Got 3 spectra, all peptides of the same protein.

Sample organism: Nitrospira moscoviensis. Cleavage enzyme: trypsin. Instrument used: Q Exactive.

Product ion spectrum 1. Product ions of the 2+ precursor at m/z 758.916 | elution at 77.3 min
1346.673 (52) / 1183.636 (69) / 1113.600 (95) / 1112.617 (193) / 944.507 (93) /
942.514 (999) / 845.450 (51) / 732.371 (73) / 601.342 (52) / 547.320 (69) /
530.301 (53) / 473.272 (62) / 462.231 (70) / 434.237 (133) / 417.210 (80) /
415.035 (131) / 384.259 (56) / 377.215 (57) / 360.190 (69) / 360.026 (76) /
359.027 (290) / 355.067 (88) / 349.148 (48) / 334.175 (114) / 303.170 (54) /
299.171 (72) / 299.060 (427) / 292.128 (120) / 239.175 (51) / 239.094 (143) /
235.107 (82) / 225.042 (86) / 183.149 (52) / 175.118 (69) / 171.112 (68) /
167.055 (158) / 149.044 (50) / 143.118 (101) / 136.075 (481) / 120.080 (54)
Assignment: GIYAGLPLMVQAGAR
Assignment confidence: 99%
Fragment assignments: 175.118 is y1, 601.342 is y6, 732.371 is y7, 845.450 is y8, 942.514 is y9, 1112.617 is y11, 171.112 is b2, 334.175 is b3, 462.231 is b5, 143.118 is a2, 434.237 is a5, 235.107 is int YA, 292.128 is int YAG, 299.171 is int VQA, 136.075 is Y immonium

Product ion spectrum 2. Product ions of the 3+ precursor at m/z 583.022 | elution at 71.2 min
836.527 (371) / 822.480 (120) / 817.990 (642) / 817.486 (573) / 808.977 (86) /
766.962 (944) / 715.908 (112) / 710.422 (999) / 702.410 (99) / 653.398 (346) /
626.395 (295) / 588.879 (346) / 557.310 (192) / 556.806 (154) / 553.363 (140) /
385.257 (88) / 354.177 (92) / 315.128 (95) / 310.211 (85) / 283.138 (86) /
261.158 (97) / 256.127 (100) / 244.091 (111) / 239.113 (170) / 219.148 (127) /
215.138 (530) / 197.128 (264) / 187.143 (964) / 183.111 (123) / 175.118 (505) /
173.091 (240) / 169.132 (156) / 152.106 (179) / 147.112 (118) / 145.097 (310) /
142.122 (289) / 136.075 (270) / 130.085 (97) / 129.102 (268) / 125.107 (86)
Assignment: LTINEALRPIPGVVVR
Assignment confidence: 99%
Fragment assignments: 175.118 is y1, 626.395 is y6, 836.527 is y8, 553.363 is y10 2+, 588.879 is y11 2+, 653.398 is y12 2+, 710.422 is y13 2+, 766.962 is y14 2+, 817.486 is y15 2+, 215.138 is b2, 808.977 is y15-NH3 2+, 197.128 is b2-H2O, 310.211 is b3-H2O, 187.143 is a2, 244.091 is int NE, 315.128 is int NEA, 817.990 is y15 2+ isotope

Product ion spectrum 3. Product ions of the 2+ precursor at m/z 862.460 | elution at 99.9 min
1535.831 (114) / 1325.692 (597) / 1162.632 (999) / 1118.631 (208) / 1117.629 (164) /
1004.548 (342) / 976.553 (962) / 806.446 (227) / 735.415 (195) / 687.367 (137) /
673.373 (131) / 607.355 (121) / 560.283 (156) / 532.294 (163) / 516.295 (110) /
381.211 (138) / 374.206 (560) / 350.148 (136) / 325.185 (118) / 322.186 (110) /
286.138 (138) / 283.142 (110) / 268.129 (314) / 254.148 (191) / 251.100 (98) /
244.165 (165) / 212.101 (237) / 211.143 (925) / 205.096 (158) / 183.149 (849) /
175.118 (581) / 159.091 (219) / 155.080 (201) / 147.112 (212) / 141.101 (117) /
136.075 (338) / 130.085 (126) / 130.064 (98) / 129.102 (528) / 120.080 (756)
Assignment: STPLYWLGAQATLFR
Assignment confidence: 99%
Fragment assignments: 175.118 is y1, 322.186 is y2, 607.355 is y5, 735.415 is y6, 806.446 is y7, 976.553 is y9, 1162.632 is y10, 1325.692 is y11, 1535.831 is y13, 286.138 is b3, 268.129 is b3-H2O, 381.211 is b4-H2O, 183.149 is int PL-CO, 211.143 is int PL, 350.148 is int YW, 374.206 is int PLY, 560.283 is int PLYW, 673.373 is int PLYWL, 120.080 is F immonium, 136.075 is Y immonium, 159.091 is W immonium

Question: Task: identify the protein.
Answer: Iron(III) dicitrate transport protein FecA (fecA, A0A0K2G9R9).

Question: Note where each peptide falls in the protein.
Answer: LTINEALRPIPGVVVR (133-148), STPLYWLGAQATLFR (592-606), GIYAGLPLMVQAGAR (793-807).

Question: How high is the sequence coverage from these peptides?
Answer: A total of 46 of 810 residues (6%).